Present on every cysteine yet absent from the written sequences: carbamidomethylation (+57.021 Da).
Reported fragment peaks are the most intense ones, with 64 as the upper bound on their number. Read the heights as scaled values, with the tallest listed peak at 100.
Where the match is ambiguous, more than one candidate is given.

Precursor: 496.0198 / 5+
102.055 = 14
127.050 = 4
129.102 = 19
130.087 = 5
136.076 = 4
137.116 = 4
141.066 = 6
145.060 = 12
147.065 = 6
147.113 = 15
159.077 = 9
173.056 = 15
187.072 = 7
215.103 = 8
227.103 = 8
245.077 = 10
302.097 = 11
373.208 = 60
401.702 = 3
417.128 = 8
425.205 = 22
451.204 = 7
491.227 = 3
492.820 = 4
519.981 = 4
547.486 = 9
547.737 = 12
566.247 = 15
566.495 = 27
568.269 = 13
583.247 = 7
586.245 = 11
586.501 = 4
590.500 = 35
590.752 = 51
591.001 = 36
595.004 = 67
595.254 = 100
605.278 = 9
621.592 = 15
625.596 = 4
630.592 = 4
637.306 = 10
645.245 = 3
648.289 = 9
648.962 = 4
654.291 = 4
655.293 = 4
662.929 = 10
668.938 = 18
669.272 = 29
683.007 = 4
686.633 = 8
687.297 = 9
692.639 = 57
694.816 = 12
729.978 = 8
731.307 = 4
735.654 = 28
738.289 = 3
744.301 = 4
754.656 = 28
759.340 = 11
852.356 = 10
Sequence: VDGEDEEGKEDGREEGKEDPEK
Est. probability: 99%
Runners-up: -
Modifications: none; Theoretical neutral mass: 2475.0521 Da; Share of listed intensity explained: 34%; Backbone bonds with an ion: 11 of 21; Source protein: A-kinase anchor protein 8-like (AKAP8L, Q9ULX6); Species: Homo sapiens
Explained peaks:
102.055 = 14 <immonium E>
127.050 = 4 <?>
129.102 = 19 <y1-H2O>
130.087 = 5 <y1-NH3>
136.076 = 4 <?>
137.116 = 4 <?>
141.066 = 6 <?>
145.060 = 12 <?>
147.065 = 6 <?>
147.113 = 15 <y1>
159.077 = 9 <?>
173.056 = 15 <?>
187.072 = 7 <?>
215.103 = 8 <b2>
227.103 = 8 <?>
245.077 = 10 <?>
302.097 = 11 <int DGE>
373.208 = 60 <y3>
401.702 = 3 <y7²⁺>
417.128 = 8 <int DGED>
425.205 = 22 <y11³⁺>
451.204 = 7 <?>
491.227 = 3 <?>
492.820 = 4 <?>
519.981 = 4 <?>
547.486 = 9 <?>
547.737 = 12 <?>
566.247 = 15 <?>
566.495 = 27 <?>
568.269 = 13 <y15³⁺>
583.247 = 7 <?>
586.245 = 11 <?>
586.501 = 4 <?>
590.500 = 35 <?>
590.752 = 51 <?>
591.001 = 36 <?>
595.004 = 67 <?>
595.254 = 100 <?>
605.278 = 9 <?>
621.592 = 15 <?>
625.596 = 4 <?>
630.592 = 4 <?>
637.306 = 10 <y11²⁺>
645.245 = 3 <?>
648.289 = 9 <?>
648.962 = 4 <?>
654.291 = 4 <y17³⁺>
655.293 = 4 <?>
662.929 = 10 <?>
668.938 = 18 <?>
669.272 = 29 <?>
683.007 = 4 <?>
686.633 = 8 <?>
687.297 = 9 <?>
692.639 = 57 <y18³⁺>
694.816 = 12 <y12²⁺>
729.978 = 8 <?>
731.307 = 4 <?>
735.654 = 28 <y19³⁺>
738.289 = 3 <?>
744.301 = 4 <?>
754.656 = 28 <y20³⁺>
759.340 = 11 <y13²⁺>
852.356 = 10 <?>

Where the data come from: The sample material stems from Homo sapiens. Digestion: trypsin. The method of fragmentation was HCD.